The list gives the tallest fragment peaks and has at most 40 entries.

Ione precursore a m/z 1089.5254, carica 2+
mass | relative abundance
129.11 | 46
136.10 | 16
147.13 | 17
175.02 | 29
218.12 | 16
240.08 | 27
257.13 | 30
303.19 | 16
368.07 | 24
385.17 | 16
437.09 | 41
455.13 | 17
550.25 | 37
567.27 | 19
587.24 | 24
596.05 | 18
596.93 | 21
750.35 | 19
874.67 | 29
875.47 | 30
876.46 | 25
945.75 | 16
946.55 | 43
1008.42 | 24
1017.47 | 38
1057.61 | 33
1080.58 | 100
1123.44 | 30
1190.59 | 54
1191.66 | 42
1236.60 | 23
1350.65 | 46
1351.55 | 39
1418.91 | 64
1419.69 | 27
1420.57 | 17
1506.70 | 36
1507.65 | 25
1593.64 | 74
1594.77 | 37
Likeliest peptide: QQQSISGVNLDEEYGNLQR
Posterior probability: 0.99
Modifications: none; Molecular formula: C90H144N28O35; Theoretical neutral mass: 2177.0349 Da; Cleavage: one end was not made by the enzyme; Order taken from the database: S4-I5, G7-V8, G15-L17
Peak annotations: [(136.10, "Y immonium"), (175.02, "y1"), (240.08, "b2-NH3"), (257.13, "b2"), (303.19, "y2"), (368.07, "b3-NH3"), (385.17, "b3"), (455.13, "b4-NH3"), (567.27, "b5-H2O"), (587.24, "y5"), (750.35, "y6"), (1008.42, "y8"), (1080.58, "p-H2O++"), (1123.44, "y9"), (1236.60, "y10"), (1350.65, "y11"), (1351.55, "y11 iso1"), (1506.70, "y13"), (1507.65, "y13 iso1"), (1593.64, "y14"), (1594.77, "y14 iso1")]

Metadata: The enzyme used for digestion was trypsin. Note that the data were acquired on Orbitrap Fusion with HCD fragmentation. The fragment scans are low resolution (about ±0.5 m/z).